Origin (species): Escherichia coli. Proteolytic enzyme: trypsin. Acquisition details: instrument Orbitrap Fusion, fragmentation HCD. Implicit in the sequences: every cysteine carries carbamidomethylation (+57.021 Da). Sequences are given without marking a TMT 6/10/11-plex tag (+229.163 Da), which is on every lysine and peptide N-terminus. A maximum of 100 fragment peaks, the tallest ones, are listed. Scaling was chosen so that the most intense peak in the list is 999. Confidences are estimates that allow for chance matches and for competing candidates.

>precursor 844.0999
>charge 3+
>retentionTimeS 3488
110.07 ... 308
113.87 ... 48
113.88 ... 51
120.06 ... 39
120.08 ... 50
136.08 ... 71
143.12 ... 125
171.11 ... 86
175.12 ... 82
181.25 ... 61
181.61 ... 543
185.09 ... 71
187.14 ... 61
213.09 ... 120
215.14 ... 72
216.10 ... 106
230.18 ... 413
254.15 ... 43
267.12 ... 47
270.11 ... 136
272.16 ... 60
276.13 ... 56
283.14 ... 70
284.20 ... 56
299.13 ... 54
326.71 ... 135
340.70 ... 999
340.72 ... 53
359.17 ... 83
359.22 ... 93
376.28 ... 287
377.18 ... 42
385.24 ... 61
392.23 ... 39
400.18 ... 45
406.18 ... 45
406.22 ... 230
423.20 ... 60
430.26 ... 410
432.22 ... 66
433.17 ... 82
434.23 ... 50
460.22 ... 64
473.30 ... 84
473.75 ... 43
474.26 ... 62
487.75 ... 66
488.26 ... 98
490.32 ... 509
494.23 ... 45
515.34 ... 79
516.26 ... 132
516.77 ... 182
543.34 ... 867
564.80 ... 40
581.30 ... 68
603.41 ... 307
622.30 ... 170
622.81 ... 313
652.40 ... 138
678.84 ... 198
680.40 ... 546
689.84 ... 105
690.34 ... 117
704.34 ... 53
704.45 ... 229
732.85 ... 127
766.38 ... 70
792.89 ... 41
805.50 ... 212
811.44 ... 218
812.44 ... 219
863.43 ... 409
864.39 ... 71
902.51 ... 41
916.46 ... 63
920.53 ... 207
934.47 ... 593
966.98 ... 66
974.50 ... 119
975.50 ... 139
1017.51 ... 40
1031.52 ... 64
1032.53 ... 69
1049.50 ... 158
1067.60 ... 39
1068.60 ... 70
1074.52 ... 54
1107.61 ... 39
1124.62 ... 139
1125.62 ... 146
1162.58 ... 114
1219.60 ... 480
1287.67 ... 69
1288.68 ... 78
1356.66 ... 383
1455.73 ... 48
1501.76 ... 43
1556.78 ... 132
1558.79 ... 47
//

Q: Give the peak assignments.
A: y1+ +K = 376.28 | y2+ +N = 490.32 | y3+ +I = 603.41 | y4+ +T = 704.45 | y5+ +T = 805.50 | y6+ +D = 920.53 | y7+ +F = 1067.60 | y8+ +G = 1124.62 | y9+ +Y = 1287.67 | y12+ +GPD = 1556.78 | b1+ +E = 359.22 | b2+ +A = 430.26 | b3+ +I = 543.34 | b4+ +H = 680.40 | b4++ = 340.70 | b5+ +M = 811.44 | b5++ = 406.22 | b6+ +Y = 974.50 | b6++ = 487.75 | b7+ +G = 1031.52 | b7++ = 516.26 | b8++ +P = 564.80 | b9++ +D = 622.30 | y2-NH3+ = 473.30 | y6-H2O+ = 902.51 | y8-NH3+ = 1107.61 | a3+ = 515.34 | a4+ = 652.40 | internal PD-CO = 185.09 | internal TI-CO = 187.14 | internal PD = 213.09 | internal TI = 215.14 | internal GPD = 270.11 | imm H = 110.07 | imm F = 120.08 | imm Y = 136.08 | b5+ iso1 = 812.44 | b6+ iso1 = 975.50 | b7+ iso1 = 1032.53 | y8+ iso1 = 1125.62 | y9+ iso1 = 1288.68

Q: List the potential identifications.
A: EAIHMYGPDYGFDTTINK (prob. 99%)

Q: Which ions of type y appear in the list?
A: y1, y2, y3, y4, y5, y6, y7, y8, y9 and y12.

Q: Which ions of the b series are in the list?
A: b1, b2, b3, b4, b5, b6, b7, b8 and b9.

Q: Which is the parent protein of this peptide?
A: Glutathione reductase (gor, P06715), residues 61 to 78.

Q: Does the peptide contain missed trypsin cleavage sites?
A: Zero.